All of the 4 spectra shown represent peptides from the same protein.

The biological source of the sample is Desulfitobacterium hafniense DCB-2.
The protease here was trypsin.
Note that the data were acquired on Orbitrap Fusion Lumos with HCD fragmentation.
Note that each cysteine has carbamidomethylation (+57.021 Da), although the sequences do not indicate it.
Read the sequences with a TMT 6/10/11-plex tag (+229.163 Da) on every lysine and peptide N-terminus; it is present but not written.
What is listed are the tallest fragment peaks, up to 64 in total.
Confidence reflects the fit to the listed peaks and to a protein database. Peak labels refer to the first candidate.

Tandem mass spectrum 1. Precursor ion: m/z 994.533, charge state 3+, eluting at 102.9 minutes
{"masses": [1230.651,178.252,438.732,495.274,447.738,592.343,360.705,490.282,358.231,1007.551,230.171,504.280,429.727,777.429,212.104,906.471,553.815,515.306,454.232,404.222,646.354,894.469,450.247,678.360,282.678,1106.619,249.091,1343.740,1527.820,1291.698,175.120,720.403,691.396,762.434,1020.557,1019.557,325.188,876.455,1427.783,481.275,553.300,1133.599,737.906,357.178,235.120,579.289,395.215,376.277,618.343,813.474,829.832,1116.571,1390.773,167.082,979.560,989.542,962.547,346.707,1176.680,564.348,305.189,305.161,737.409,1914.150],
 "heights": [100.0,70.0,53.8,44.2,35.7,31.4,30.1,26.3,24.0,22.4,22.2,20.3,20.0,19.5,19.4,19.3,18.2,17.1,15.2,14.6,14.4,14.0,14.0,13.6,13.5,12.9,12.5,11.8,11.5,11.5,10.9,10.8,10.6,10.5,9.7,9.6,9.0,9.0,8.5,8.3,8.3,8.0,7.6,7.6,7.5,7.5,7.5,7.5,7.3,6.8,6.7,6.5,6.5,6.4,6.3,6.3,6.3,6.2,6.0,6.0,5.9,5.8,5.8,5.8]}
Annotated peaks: y1 +R 175.120; y3 +QF 450.247; y4 +E 579.289; y5 +V 678.360; y6 +V 777.429; y7 +E 906.471; y8 +I 1019.557; y9 +N 1133.599; y10 +P 1230.651; y11 +L 1343.740; b1 +Q 358.231; b3 +PH 592.343; b4 +Q 720.403; b4^2 360.705; b5^2 +S 404.222; b6 +S 894.469; b6^2 447.738; b7 +I 1007.551; b7^2 504.280; b8 +V 1106.619; b8^2 553.815; b11 +AGG 1291.698; b11^2 646.354; b12 +V 1390.773; y2-17 305.161; y9-17 1116.571; y13-64 1527.820; b5-18^2 395.215; b6-18^2 438.732; b7-18 989.542; b7-18^2 495.274; b13-18^2 737.409; b13-17^2 737.906; a3 564.348; a7 979.560; int PN 212.104; int PH 235.120; int TM[+15.9949] 249.091; int LPN 325.188; int NIE 357.178; int PNIE 454.232; int PNIEV 553.300; intact tag 230.171; y8 isotope 1020.557
Putative peptide: QPHQSSIVAGGVTM[+15.9949]LPNIEVVEQFR (prob. 0.99)

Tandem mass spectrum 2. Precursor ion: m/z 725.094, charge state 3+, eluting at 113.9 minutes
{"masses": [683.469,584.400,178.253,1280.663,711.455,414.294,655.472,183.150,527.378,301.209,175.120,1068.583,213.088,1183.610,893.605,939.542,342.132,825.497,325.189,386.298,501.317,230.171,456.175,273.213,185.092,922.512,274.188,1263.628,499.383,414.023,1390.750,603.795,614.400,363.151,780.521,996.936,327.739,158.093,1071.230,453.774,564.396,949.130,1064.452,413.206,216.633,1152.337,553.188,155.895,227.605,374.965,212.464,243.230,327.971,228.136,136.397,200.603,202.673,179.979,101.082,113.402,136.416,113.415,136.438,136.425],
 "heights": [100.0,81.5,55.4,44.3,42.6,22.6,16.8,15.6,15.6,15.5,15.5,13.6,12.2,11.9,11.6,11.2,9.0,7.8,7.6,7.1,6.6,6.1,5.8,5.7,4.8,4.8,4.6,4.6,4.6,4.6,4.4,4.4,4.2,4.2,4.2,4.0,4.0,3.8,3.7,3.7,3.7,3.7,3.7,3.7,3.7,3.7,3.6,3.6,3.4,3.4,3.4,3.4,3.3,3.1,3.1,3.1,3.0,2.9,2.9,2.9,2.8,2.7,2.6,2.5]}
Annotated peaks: y1 +R 175.120; y2 +V 274.188; y4 +NI 501.317; y5 +I 614.400; y6 +P 711.455; y7 +N 825.497; y8 +N 939.542; y9 +E 1068.583; y10 +D 1183.610; y11 +P 1280.663; b1 +A 301.209; b2 +L 414.294; b3 +I 527.378; b4 +G 584.400; b5 +V 683.469; b6 +P 780.521; b7 +I 893.605; y1-17 158.093; y8-17 922.512; y11-17 1263.628; a1 273.213; a2 386.298; a3 499.383; a5 655.472; int PD-28 185.092; int PD 213.088; int IN 228.136; int NPI 325.189; int PDE 342.132; int PDEN 456.175; intact tag 230.171
Putative peptide: ALIGVPIPDENNPINIVR (prob. 0.99)

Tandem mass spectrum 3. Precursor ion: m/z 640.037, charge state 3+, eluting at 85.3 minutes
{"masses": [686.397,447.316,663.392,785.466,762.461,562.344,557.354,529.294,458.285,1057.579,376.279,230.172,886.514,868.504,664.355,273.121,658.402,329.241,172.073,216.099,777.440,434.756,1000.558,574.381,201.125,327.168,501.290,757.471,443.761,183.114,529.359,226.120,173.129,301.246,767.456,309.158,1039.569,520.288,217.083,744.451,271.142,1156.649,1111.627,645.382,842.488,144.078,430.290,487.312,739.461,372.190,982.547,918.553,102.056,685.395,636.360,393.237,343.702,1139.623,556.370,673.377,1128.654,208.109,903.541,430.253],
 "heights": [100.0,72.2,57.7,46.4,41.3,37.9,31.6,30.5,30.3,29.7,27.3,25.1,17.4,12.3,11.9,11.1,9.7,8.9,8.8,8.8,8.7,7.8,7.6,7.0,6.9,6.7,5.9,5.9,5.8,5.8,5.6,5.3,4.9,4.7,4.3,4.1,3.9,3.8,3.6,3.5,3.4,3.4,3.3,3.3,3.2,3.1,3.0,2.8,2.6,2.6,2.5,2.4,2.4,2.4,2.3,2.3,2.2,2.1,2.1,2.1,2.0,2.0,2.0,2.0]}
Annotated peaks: y1 +K 376.279; y2 +A 447.316; y3 +D 562.344; y4 +T 663.392; y5 +V 762.461; y7 +GV 918.553; b1 +V 329.241; b2 +E 458.285; b3 +V 557.354; b4 +E 686.397; b5 +V 785.466; b6 +T 886.514; b7 +N 1000.558; b8 +G 1057.579; b9 +V 1156.649; y4-18 645.382; y5-18 744.451; b5-18 767.456; b6-18 868.504; b7-18 982.547; b8-18 1039.569; b9-17 1139.623; a1 301.246; a2 430.290; a3 529.359; a4 658.402; a5 757.471; a9 1128.654; int NG-28 144.078; int NG 172.073; int VT-28 173.129; int VT-18 183.114; int VT 201.125; int TN 216.099; int TD 217.083; int NGV 271.142; int TNG 273.121; int VTNG 372.190; immonium E 102.056; intact tag 230.172
Putative peptide: VEVEVTNGVVTDAK (prob. 0.99)

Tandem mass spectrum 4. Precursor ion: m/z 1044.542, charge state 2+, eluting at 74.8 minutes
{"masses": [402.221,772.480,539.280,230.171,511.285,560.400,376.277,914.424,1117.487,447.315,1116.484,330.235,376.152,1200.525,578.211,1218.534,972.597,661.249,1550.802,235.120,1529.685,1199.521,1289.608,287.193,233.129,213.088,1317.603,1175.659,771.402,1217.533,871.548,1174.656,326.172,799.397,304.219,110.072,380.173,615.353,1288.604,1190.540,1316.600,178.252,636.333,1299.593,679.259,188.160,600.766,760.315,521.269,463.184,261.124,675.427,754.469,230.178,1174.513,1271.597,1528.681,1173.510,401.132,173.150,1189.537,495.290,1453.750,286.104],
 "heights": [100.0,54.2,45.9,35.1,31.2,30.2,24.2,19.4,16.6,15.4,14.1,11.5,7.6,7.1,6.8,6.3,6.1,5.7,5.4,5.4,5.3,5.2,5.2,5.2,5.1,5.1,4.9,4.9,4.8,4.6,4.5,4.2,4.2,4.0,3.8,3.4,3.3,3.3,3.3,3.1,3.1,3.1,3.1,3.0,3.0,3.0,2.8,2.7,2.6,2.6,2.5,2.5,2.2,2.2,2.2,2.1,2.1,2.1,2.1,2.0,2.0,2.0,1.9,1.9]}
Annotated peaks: y1 +K 376.277; y2 +A 447.315; y3 +L 560.400; y4 +D 675.427; y5 +P 772.480; y6 +V 871.548; y7 +T 972.597; y9 +SD 1174.656; b1 +G 287.193; b2 +D 402.221; b3 +H 539.280; b4 +P 636.333; b5 +Y 799.397; b6 +D 914.424; b8 +SD 1116.484; b9 +T 1217.533; b10 +V 1316.600; b12 +PD 1528.681; y5-18 754.469; b3-18 521.269; b9-18 1199.521; a3 511.285; a5 771.402; a9 1189.537; a10 1288.604; int PD 213.088; int PY-28 233.129; int HP 235.120; int PY 261.124; int PDL 326.172; int PYD 376.152; int PYDS 463.184; int PYDSD 578.211; int PYDSDT 679.259; immonium H 110.072; intact tag 230.171; b8 isotope 1117.487; y9 isotope 1175.659; b9-18 isotope 1200.525; b9 isotope 1218.534; a10 isotope 1289.608; b10 isotope 1317.603
Putative peptide: GDHPYDSDTVPDLAK (prob. 0.99)

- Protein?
  Hydrogen:quinone oxidoreductase (Dhaf_2742, B8FWF6).

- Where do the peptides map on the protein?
  VEVEVTNGVVTDAK (18-31), QPHQSSIVAGGVTMLPNIEVVEQFR (195-219), GDHPYDSDTVPDLAK (313-327), ALIGVPIPDENNPINIVR (472-489).

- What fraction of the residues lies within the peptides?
  The protein has 518 residues and they cover 72 of them (14%).